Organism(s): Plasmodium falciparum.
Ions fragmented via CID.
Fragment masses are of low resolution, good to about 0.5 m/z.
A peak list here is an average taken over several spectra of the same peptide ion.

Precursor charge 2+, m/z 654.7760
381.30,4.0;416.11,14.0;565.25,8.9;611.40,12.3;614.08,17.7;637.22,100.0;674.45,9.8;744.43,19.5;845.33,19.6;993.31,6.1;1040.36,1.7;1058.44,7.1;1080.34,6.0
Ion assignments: [(744.43, "y6"), (845.33, "y7"), (565.25, "b5"), (1058.44, "b9-NH3")]
Proposed peptides:
- DNSM[Oxidation]TSYM[Oxidation]LSK, tentative